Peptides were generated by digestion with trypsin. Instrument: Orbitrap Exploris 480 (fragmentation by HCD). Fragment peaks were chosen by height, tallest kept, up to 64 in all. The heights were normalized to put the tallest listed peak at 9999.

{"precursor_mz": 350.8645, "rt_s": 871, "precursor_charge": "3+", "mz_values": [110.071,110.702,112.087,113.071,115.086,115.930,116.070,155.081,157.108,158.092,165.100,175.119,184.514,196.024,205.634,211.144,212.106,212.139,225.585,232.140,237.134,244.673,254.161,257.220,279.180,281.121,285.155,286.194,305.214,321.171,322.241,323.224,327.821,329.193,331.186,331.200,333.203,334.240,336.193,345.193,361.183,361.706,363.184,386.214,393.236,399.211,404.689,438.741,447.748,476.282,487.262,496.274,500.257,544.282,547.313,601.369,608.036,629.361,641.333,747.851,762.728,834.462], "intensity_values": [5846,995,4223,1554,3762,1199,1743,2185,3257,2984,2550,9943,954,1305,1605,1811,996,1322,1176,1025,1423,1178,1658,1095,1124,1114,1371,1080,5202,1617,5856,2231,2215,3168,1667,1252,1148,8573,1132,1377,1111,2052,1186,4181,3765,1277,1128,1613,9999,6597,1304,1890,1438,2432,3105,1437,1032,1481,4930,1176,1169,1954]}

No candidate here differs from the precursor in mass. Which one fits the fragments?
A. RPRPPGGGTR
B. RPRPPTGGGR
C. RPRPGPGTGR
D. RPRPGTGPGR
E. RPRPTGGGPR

D, which is RPRPGTGPGR. Per candidate, the matched b and y ions number 9 for A, 9 for B, 11 for C, 14 for D and 12 for E.

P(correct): 0.90
Interpreted peaks: 112.087 = R-NH3 immonium, 157.108 = y_1-H2O, 158.092 = y_1-NH3, 165.100 = y_3^2+, 175.119 = y_1, 205.634 = b_3^2+, 232.140 = y_2, 237.134 = b_2-NH3, 254.161 = b_2, 321.171 = y_7^2+, 329.193 = y_3, 345.193 = precursor-NH3^3+, 361.706 = b_7^2+, 386.214 = y_4, 393.236 = b_3-NH3, 438.741 = b_9^2+, 447.748 = y_9^2+, 487.262 = y_5, 544.282 = y_6, 547.313 = b_5-NH3, 641.333 = y_7